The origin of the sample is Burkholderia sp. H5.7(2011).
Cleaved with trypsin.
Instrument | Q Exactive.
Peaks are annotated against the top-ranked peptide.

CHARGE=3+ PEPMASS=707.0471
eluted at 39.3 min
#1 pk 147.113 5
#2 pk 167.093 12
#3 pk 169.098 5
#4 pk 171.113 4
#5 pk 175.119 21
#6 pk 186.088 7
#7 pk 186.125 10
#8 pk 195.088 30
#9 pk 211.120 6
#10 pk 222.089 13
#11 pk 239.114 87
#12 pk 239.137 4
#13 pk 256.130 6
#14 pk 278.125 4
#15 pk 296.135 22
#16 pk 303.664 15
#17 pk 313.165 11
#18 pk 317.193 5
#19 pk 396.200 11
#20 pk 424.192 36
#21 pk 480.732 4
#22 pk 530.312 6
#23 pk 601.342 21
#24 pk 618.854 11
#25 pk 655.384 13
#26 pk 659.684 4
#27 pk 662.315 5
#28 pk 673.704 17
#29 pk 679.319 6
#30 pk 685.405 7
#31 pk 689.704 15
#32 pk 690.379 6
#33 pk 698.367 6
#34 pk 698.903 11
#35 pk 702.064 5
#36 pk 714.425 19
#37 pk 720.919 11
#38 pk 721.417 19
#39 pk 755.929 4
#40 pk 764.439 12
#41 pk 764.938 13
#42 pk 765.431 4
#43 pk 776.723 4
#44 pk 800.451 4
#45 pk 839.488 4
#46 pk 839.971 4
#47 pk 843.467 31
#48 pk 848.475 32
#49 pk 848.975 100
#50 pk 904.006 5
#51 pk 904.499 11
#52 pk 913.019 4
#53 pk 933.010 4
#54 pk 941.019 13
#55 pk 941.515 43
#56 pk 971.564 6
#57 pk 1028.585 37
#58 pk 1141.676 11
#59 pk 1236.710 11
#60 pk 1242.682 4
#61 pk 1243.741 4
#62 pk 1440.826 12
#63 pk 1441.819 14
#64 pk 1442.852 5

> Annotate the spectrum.
175.119: y1 +R, 317.193: y3 +AA, 530.312: y5 +NV, 601.342: y6 +A, 714.425: y7 +L, 843.467: y8 +E, 971.564: y9 +K, 1028.585: y10 +G, 1141.676: y11 +L, 1440.826: y14 +PTT, 720.919: y14 2+, 764.439: y15 2+ +S, 848.475: y17 2+ +PA, 941.019: y19 2+ +GQ, 239.114: b2 +TH, 296.135: b3 +G, 424.192: b4 +Q, 679.319: b7 +PAS, 755.929: y15-NH3 2+, 839.971: y17-NH3 2+, 904.006: y18-NH3 2+, 278.125: b3-H2O, 480.732: b10-H2O 2+, 211.120: a2, 396.200: a4, 167.093: internal HG-CO, 169.098: internal PA, 171.113: internal LG, 186.088: internal GQ, 186.125: internal GK, 195.088: internal HG, 256.130: internal PAS, 721.417: y14 2+ isotope, 764.938: y15 2+ isotope, 1441.819: y14 isotope

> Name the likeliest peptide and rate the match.
THGQPASPTTLGKELANVAAR (very high)

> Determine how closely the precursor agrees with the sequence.
The calculated value is m/z 707.0467, and the resulting error is +0.6 ppm.

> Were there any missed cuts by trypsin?
1, namely after K13.